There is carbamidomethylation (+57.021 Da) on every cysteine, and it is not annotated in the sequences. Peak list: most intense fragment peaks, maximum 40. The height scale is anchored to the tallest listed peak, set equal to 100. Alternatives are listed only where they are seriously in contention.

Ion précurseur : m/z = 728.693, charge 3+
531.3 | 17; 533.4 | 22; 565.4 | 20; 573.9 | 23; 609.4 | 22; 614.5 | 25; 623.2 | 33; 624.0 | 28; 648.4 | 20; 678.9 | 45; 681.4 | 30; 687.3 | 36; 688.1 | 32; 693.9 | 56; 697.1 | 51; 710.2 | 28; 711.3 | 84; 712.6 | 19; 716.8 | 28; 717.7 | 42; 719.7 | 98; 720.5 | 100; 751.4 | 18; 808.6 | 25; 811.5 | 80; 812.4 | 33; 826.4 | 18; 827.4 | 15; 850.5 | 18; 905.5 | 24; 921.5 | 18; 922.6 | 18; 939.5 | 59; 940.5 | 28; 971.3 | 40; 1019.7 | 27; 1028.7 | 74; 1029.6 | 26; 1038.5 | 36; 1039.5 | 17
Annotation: 533.4 [y5]; 648.4 [y6 +D]; 811.5 [y7 +Y]; 939.5 [y8 +Q]; 1038.5 [y9 +V]; 971.3 [y17^2+]; 1028.7 [y18^2+ +D]; 531.3 [b5]; 573.9 [b10^2+]; 623.2 [b11^2+ +V]; 687.3 [b12^2+ +Q]; 826.4 [b14^2+ +YD]; 921.5 [y8-H2O]; 922.6 [y8-NH3]; 614.5 [b11-H2O^2+]; 1019.7 [b18^2+ or y18-H2O^2+]; 812.4 [y7 isotope]; 940.5 [y8 isotope]; 1039.5 [y9 isotope]
Sequences that fit:
#1 KDSAEKQETEVQYDVSSLK	confident, 99%
PTMs: none
Formula: C92H150N24O37
Calculated mass: 2183.0594 Da
Explained intensity: 44%
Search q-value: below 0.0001
Residues the ladder does not order: S3-E5, K6-E10, V15-K19

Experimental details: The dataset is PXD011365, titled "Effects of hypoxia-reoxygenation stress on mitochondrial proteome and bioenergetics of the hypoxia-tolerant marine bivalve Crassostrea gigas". The biological material was derived from Magallana gigas. Sample details: material: gill mitochondria; extract: phosphoprotein-enriched mitochondrial proteins. Proteins were cut into peptides with trypsin. Fragment tolerance: 0.5 m/z.